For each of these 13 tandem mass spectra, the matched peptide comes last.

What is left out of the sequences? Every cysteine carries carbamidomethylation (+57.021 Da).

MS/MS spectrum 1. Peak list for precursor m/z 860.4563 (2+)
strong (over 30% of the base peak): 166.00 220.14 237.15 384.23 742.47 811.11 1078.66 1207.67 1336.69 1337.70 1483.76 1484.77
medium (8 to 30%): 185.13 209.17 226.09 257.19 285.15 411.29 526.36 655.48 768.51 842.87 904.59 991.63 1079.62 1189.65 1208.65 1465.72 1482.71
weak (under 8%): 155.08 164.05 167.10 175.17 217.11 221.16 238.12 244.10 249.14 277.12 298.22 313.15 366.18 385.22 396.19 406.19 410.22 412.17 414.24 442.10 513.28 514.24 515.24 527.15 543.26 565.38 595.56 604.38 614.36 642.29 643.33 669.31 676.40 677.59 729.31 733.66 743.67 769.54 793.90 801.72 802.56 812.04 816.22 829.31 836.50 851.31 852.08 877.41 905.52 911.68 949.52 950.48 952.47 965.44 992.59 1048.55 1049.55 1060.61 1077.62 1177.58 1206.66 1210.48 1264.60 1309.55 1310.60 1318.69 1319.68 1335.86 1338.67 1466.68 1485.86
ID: VHFEESSK(+8.01)LEDLLR(+10.01) (prob. 0.99)
Error: +1.3 ppm | Explained intensity: 71%
Assignments:
185.13,y1
298.22,y2
411.29,y3
526.36,y4
655.48,y5
768.51,y6
904.59,y7
991.63,y8
1078.66,y9
1207.67,y10
604.38,y10^2
1336.69,y11
1483.76,y12
742.47,y12^2
811.11,y13^2
237.15,b2
384.23,b3
513.28,b4
642.29,b5
729.31,b6
952.47,b8
1309.55,b11
1060.61,y9-18
1189.65,y10-18
1318.69,y11-18
1465.72,y12-18
366.18,b3-18
1048.55,b9-17
1177.58,b10-17
209.17,a2
614.36,a5
385.22,b3 13C
412.17,y3 13C
643.33,b5 13C
769.54,y6 13C
905.52,y7 13C
992.59,y8 13C
1079.62,y9 13C
1208.65,y10 13C
1310.60,b11 13C
1337.70,y11 13C
1484.77,y12 13C

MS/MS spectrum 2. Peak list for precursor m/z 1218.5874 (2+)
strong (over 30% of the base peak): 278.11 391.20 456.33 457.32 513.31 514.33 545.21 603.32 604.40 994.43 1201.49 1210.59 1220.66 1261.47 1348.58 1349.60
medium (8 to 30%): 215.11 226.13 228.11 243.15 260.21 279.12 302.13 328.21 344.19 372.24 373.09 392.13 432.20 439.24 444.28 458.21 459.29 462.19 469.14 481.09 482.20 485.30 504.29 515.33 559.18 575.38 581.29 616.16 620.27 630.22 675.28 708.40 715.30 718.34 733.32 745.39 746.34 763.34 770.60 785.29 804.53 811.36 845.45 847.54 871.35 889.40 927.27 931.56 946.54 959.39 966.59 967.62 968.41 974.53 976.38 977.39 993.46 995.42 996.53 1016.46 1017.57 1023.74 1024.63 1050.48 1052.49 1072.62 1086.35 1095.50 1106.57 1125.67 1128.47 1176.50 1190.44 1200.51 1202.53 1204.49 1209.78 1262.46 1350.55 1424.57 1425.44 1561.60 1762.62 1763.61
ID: YNLIAVSNHYGGMGGGHYTAFAK(+8.01) (prob. 0.99)
Error: +1.3 ppm | Explained intensity: 25%
Assignments:
226.13,y2
444.28,y4
545.21,y5
708.40,y6
845.45,y7
959.39,y9
1016.46,y10
1204.49,y12
1261.47,y13
1424.57,y14
1561.60,y15
1762.62,y17
931.56,y18^2
278.11,b2
391.20,b3
504.29,b4
575.38,b5
994.43,b9-18
733.32,a7
373.09,b3-18 or y3
1209.78,precursor-18^2
392.13,b3 13C
1262.46,y13 13C
1425.44,y14 13C

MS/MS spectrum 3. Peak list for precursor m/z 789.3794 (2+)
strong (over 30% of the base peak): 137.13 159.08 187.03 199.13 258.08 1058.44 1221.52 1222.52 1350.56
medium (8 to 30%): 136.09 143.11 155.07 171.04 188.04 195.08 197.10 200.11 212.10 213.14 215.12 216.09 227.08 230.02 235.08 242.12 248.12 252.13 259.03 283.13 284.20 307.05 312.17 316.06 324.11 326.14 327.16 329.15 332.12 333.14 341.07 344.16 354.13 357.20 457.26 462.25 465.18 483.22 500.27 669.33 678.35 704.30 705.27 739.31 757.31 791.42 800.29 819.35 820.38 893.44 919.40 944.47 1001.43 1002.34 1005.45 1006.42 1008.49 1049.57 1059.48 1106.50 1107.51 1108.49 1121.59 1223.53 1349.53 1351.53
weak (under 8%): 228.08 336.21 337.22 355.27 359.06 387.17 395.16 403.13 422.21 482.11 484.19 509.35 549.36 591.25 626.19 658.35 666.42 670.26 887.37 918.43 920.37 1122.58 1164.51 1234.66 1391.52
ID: SVAVYGGGSMWEQAK(+8.01) (prob. 0.99)
Error: +0.5 ppm | Explained intensity: 39%
Assignments:
155.07,y1
354.13,y3
483.22,y4
669.33,y5
800.29,y6
887.37,y7
944.47,y8
1001.43,y9
1058.44,y10
1221.52,y11
1391.52,y13
187.03,b2
258.08,b3
357.20,b4
137.13,y1-18
336.21,y3-18
337.22,y3-17
465.18,y4-18
230.02,a3
329.15,a4
549.36,a6
136.09,immonium Y
484.19,y4 13C
670.26,y5 13C
1002.34,y9 13C
1059.48,y10 13C
1222.52,y11 13C

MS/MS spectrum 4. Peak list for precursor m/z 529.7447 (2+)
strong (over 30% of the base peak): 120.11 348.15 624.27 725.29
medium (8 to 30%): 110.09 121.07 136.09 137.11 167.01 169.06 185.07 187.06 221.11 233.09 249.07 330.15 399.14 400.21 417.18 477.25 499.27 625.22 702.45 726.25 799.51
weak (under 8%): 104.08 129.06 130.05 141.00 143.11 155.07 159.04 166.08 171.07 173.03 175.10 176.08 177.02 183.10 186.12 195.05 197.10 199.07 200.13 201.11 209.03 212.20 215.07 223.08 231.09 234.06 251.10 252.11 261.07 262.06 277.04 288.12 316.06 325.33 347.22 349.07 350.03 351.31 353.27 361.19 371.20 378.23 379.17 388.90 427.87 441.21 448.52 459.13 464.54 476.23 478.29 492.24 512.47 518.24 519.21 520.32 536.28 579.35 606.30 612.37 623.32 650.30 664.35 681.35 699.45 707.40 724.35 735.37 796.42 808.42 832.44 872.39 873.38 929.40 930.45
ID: EGFTFEYR(+10.01) (prob. 0.99)
Error: +0.4 ppm | Explained intensity: 52%
Assignments:
185.07,y1
348.15,y2
477.25,y3
624.27,y4
725.29,y5
872.39,y6
929.40,y7
187.06,b2
167.01,y1-18
330.15,y2-18
606.30,y4-18
707.40,y5-18
169.06,b2-18
316.06,b3-18
417.18,b4-18
159.04,a2
120.11,immonium F
136.09,immonium Y
478.29,y3 13C
625.22,y4 13C
726.25,y5 13C
930.45,y7 13C

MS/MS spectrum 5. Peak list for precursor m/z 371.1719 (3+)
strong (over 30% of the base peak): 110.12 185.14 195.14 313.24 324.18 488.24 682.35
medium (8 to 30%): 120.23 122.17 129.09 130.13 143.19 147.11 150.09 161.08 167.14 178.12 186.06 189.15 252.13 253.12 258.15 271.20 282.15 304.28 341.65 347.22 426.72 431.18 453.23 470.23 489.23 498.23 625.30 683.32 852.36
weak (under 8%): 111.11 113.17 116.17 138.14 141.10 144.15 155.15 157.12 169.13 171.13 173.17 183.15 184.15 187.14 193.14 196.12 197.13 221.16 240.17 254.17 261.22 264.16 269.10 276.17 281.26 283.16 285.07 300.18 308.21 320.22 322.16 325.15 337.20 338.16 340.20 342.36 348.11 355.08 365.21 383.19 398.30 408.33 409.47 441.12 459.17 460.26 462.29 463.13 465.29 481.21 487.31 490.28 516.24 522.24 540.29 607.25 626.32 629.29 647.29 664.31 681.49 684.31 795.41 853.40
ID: MGAGLGHGMDR(+10.01) (prob. 0.99)
Error: +0.1 ppm | Explained intensity: 53%
Assignments:
185.14,y1
300.18,y2
431.18,y3
488.24,y4
625.30,y5
313.24,y5^2
682.35,y6
795.41,y7
852.36,y8
426.72,y8^2
189.15,b2
487.31,b6
167.14,y1-18
282.15,y2-18
470.23,y4-18
453.23,y9-18^2
171.13,b2-18
161.08,a2
341.65,y6^2 or b8^2
110.12,immonium H
489.23,y4 13C
626.32,y5 13C
683.32,y6 13C
853.40,y8 13C

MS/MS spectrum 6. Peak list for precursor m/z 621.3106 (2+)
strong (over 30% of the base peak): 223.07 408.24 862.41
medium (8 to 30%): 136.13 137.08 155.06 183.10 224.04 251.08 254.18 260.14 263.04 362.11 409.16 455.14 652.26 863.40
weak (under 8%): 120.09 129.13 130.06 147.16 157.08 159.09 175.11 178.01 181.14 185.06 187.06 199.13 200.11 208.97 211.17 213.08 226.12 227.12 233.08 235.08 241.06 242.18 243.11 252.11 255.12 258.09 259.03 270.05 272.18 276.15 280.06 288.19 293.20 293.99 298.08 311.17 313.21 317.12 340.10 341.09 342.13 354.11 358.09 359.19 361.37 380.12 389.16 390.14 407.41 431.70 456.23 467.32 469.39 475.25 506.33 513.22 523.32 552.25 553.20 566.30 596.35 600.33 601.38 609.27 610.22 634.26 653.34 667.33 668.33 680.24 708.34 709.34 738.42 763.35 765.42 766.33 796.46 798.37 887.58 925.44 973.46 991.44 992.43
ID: SYEPLEDPGVK(+8.01) (prob. 0.99)
Error: -0.0 ppm | Explained intensity: 54%
Assignments:
155.06,y1
254.18,y2
311.17,y3
408.24,y4
523.32,y5
652.26,y6
765.42,y7
862.41,y8
991.44,y9
251.08,b2
380.12,b3
293.20,y3-18
634.26,y6-18
973.46,y9-18
233.08,b2-18
362.11,b3-18
223.07,a2
136.13,immonium Y
409.16,y4 13C
653.34,y6 13C
766.33,y7 13C
863.40,y8 13C

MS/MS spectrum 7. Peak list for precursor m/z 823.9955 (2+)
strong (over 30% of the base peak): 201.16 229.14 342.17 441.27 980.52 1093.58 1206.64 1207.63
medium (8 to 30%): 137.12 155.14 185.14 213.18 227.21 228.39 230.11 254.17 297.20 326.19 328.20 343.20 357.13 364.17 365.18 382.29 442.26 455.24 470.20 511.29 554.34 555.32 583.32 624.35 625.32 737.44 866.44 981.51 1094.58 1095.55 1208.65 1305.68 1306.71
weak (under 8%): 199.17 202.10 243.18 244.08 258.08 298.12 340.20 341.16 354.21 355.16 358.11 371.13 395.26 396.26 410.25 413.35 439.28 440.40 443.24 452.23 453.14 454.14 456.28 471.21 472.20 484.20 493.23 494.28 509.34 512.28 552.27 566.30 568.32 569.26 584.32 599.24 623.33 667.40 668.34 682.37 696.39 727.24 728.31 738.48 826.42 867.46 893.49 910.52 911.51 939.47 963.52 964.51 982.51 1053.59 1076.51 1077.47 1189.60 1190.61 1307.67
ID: DLLVLLNEILEQVK(+8.01) (prob. 0.99)
Error: +1.1 ppm | Explained intensity: 63%
Assignments:
155.14,y1
254.17,y2
382.29,y3
511.29,y4
624.35,y5
737.44,y6
866.44,y7
980.52,y8
1093.58,y9
1206.64,y10
1305.68,y11
229.14,b2
342.17,b3
441.27,b4
554.34,b5
667.40,b6
910.52,b8
137.12,y1-18
364.17,y3-18
365.18,y3-17
493.23,y4-18
963.52,y8-17
1076.51,y9-17
1189.60,y10-17
893.49,b8-17
201.16,a2
512.28,y4 13C
625.32,y5 13C
738.48,y6 13C
867.46,y7 13C
911.51,b8 13C
964.51,y8-17 13C
981.51,y8 13C
1094.58,y9 13C
1190.61,y10-17 13C
1207.63,y10 13C

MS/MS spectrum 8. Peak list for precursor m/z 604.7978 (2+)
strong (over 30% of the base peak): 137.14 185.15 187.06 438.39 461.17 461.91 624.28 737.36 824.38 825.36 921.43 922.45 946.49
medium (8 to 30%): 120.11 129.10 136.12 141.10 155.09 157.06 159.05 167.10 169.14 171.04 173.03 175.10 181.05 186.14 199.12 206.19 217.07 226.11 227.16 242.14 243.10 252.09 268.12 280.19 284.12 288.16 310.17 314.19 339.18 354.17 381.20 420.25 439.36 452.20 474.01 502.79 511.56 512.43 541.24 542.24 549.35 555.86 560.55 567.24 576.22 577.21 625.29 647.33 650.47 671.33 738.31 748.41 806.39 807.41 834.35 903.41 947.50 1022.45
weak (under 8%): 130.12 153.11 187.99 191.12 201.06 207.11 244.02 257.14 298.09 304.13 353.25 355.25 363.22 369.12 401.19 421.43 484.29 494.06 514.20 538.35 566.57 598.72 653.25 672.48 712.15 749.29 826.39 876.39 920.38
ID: ADTPSLGEGPEK(+8.01) (prob. 0.99)
Error: -0.1 ppm | Explained intensity: 50%
Assignments:
155.09,y1
284.12,y2
381.20,y3
438.39,y4
567.24,y5
624.28,y6
737.36,y7
369.12,y7^2
824.38,y8
921.43,y9
461.17,y9^2
1022.45,y10
187.06,b2
288.16,b3
137.14,y1-18
363.22,y3-18
420.25,y4-18
806.39,y8-18
807.41,y8-17
903.41,y9-18
159.05,a2
439.36,y4 13C
625.29,y6 13C
738.31,y7 13C
825.36,y8 13C
922.45,y9 13C

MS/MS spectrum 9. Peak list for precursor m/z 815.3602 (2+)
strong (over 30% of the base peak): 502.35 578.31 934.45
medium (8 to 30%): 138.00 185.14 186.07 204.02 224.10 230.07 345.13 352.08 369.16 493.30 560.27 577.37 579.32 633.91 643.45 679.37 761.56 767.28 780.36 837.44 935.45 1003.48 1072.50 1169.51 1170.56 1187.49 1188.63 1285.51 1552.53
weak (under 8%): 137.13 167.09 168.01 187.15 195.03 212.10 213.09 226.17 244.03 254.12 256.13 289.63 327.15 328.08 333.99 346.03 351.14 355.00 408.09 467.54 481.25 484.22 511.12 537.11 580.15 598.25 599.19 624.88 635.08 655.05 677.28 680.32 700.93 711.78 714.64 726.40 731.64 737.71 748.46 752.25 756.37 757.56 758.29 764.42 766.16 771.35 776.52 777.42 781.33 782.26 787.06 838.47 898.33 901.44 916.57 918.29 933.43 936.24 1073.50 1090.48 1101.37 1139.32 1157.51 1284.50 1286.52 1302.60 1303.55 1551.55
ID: TQDPSS(+79.97)PGTTPPQAR(+10.01) (prob. 0.99)
Error: -0.8 ppm | Explained intensity: 54%
Assignments:
185.14,y1
256.13,y2
481.25,y4
578.31,y5
679.37,y6
780.36,y7
837.44,y8
934.45,y9
1285.51,y12
643.45,y12^2
700.93,y13^2
230.07,b2
345.13,b3
167.09,y1-18
168.01,y1-17
560.27,y5-18
916.57,y9-18
1003.48,y10-98
502.35,y10-98^2
1090.48,y11-98
1187.49,y12-98
1302.60,y13-98
212.10,b2-18
213.09,b2-17
327.15,b3-18
328.08,b3-17
511.12,b5-18
598.25,b6-98
752.25,b8-98
579.32,y5 13C
680.32,y6 13C
781.33,y7 13C
838.47,y8 13C
935.45,y9 13C
1286.52,y12 13C
1303.55,y13-98 13C

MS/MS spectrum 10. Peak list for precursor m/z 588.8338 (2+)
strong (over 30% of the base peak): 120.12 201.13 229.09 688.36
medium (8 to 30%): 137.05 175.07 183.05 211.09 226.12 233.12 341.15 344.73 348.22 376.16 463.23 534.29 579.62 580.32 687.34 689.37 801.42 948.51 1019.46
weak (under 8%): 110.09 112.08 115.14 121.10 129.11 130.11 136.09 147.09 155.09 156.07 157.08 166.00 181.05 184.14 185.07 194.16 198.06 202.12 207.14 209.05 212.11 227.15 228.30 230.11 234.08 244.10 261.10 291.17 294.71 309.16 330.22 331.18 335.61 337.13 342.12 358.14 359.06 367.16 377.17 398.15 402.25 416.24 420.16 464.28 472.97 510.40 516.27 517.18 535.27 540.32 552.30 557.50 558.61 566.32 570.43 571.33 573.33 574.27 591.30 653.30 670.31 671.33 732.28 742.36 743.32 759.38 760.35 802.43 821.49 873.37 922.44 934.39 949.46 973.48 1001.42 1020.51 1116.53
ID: EVFIPQDGK(+8.01)K(+8.01) (prob. 0.99)
Error: +0.8 ppm | Explained intensity: 55%
Assignments:
155.09,y1
291.17,y2
348.22,y3
463.23,y4
591.30,y5
688.36,y6
344.73,y6^2
801.42,y7
948.51,y8
229.09,b2
376.16,b3
137.05,y1-18
330.22,y3-18
573.33,y5-18
670.31,y6-18
211.09,b2-18
358.14,b3-18
201.13,a2
579.62,precursor-18^2
120.12,immonium F
377.17,b3 13C
464.28,y4 13C
689.37,y6 13C
802.43,y7 13C
949.46,y8 13C

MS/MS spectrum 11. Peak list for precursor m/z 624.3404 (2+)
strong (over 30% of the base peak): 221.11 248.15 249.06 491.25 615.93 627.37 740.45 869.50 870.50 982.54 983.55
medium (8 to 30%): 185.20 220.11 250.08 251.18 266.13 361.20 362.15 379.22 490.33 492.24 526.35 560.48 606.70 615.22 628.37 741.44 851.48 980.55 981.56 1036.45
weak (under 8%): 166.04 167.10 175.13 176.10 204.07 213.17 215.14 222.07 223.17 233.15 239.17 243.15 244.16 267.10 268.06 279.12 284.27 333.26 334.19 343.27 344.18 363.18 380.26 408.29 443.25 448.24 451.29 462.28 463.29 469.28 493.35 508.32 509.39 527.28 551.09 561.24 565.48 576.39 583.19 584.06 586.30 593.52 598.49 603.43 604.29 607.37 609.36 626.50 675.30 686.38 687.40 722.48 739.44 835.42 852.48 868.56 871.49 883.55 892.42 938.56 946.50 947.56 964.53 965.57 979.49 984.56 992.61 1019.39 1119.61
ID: QHLEITGGQVR(+10.01) (prob. 0.99)
Error: +0.4 ppm | Explained intensity: 69%
Assignments:
185.20,y1
284.27,y2
469.28,y4
526.35,y5
627.37,y6
740.45,y7
869.50,y8
982.54,y9
560.48,y10^2
266.13,b2
379.22,b3
451.29,y4-18
609.36,y6-18
851.48,y8-18
248.15,b2-18
249.06,b2-17
361.20,b3-18
362.15,b3-17
490.33,b4-18
491.25,b4-17
603.43,b5-18
604.29,b5-17
946.50,b9-18
947.56,b9-17
615.22,precursor-18^2
363.18,b3-17 13C
380.26,b3 13C
492.24,b4-17 13C
527.28,y5 13C
628.37,y6 13C
741.44,y7 13C
870.50,y8 13C
983.55,y9 13C

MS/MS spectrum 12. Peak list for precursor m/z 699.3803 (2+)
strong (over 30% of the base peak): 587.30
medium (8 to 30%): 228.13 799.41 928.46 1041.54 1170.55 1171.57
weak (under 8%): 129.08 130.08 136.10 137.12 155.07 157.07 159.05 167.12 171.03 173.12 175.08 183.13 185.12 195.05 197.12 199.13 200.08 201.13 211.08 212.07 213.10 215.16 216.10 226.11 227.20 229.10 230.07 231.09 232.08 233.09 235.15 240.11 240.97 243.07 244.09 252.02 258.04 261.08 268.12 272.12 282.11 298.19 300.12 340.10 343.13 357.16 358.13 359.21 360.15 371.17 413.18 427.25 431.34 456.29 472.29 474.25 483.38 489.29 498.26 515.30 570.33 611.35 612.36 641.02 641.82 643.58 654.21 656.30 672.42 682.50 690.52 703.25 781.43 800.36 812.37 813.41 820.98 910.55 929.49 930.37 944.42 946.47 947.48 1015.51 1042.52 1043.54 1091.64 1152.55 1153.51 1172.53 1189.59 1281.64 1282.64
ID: VQELETSLAELR(+10.01) (prob. 0.99)
Error: +1.7 ppm | Explained intensity: 35%
Assignments:
185.12,y1
298.19,y2
427.25,y3
498.26,y4
611.35,y5
799.41,y7
928.46,y8
1041.54,y9
1170.55,y10
228.13,b2
357.16,b3
1152.55,y10-18
211.08,b2-17
200.08,a2
672.42,a6
612.36,y5 13C
800.36,y7 13C
929.49,y8 13C
1042.52,y9 13C
1153.51,y10-18 13C
1171.57,y10 13C

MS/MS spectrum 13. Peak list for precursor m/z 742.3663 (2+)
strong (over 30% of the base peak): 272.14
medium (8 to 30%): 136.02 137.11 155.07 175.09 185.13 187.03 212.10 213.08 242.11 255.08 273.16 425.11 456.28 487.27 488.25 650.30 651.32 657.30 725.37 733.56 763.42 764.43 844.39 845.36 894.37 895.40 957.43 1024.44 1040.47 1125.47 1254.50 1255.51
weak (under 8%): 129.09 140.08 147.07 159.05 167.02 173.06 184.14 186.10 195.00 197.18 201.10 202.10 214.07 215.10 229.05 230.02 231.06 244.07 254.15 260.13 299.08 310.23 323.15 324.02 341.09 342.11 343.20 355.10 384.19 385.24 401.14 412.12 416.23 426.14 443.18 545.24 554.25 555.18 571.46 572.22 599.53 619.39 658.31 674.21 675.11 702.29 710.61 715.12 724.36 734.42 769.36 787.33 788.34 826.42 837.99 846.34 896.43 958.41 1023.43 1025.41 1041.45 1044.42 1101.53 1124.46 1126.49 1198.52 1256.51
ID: VEGPGSLGLEESGSR(+10.01) (prob. 0.99)
Error: -0.6 ppm | Explained intensity: 34%
Assignments:
185.13,y1
272.14,y2
416.23,y4
545.24,y5
674.21,y6
787.33,y7
844.39,y8
957.43,y9
1044.42,y10
1101.53,y11
1198.52,y12
229.05,b2
254.15,y2-18
255.08,y2-17
657.30,y6-17
769.36,y7-18
826.42,y8-18
201.10,a2
355.10,a4
412.12,a5
1040.47,a11
733.56,precursor-18^2
658.31,y6-17 13C
845.36,y8 13C
958.41,y9 13C

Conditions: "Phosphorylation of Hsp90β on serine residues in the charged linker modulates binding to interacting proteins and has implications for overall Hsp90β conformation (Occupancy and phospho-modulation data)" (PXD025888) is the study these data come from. Sample origin: Homo sapiens. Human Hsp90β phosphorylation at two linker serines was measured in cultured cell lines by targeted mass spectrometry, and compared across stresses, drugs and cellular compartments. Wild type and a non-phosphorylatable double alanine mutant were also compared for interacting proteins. The peptides were measured on Orbitrap Fusion. Fragment m/z values are accurate only to about 0.5.